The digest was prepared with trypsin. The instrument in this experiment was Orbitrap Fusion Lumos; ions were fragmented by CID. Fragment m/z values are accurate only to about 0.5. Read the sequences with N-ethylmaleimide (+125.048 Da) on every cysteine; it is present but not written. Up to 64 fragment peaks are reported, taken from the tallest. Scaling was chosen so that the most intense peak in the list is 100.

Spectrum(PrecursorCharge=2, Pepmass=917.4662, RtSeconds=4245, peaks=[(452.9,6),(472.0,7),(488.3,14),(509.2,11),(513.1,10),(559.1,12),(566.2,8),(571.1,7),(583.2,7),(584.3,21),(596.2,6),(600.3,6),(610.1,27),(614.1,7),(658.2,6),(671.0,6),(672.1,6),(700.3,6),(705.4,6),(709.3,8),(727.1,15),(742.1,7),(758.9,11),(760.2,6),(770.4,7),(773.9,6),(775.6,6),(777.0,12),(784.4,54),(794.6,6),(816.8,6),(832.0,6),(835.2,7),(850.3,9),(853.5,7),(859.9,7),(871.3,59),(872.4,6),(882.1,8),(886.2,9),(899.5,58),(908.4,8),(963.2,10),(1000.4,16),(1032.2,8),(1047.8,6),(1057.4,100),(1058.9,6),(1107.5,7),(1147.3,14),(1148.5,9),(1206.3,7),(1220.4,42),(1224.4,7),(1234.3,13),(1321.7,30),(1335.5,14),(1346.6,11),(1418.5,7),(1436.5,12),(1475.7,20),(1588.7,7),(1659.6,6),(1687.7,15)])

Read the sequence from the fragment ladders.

Taking the precursor at m/z 917.4662 with its charge of 2+, we get a neutral mass of 1832.918 Da.

y ladder, starting at 19.018 for water plus a proton, read from the C-terminus:
y 488.3: +469.3 = a stretch of undetermined residues
y 559.1: +70.8 = A
y 727.1: +168.0 = a gap, perhaps A + P
y 784.4: +57.3 = G
y 871.3: +86.9 = S
y 1000.4: +129.1 = E
y 1057.4: +57.0 = G
y 1220.4: +163.0 = Y
y 1321.7: +101.3 = T
y 1436.5: +114.8 = D
Intact peptide (MH+) less the final y ion: 397.4 = a stretch of undetermined residues

b ions in order from the N-terminus, measured from a proton (1.007):
b 513.1: +512.1 = a stretch of undetermined residues
b 614.1: +101.0 = T
b 777.0: +162.9 = Y
b 963.2: +186.2 = a gap, perhaps W, or A + D, or E + G, or S + V
b 1107.5: +144.3 = a gap, perhaps G + S
b 1346.6: +239.1 = a stretch of undetermined residues
b 1475.7: +129.1 = E
b 1588.7: +113.0 = L/I
b 1687.7: +99.0 = V
Step from the final b ion to the whole peptide (MH+ - H2O): 128.2 = K/Q

What the steps support is <397.4>DTYGESG<168.0>AELV(K/Q); they leave the rest open. L is written for L/I.

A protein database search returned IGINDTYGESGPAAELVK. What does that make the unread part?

397.4 = IGIN (calculated 397.233)
168.0 = PA (calculated 168.090)
Peptide mass: 1832.916 Da (calculated).

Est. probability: 0.99
Ion assignments: 488.3 (y4), 513.1 (b5), 559.1 (y5), 596.2 (b6-H2O), 614.1 (b6), 709.3 (y7-H2O), 727.1 (y7), 760.2 (b7-NH3), 777.0 (b7), 784.4 (y8), 853.5 (y9-H2O), 871.3 (y9), 872.4 (y9 13C), 908.4 (precursor-H2O²⁺), 963.2 (b9), 1000.4 (y10), 1057.4 (y11), 1107.5 (b11), 1220.4 (y12), 1321.7 (y13), 1346.6 (b14), 1418.5 (y14-H2O), 1436.5 (y14), 1475.7 (b15), 1588.7 (b16), 1659.6 (a17), 1687.7 (b17)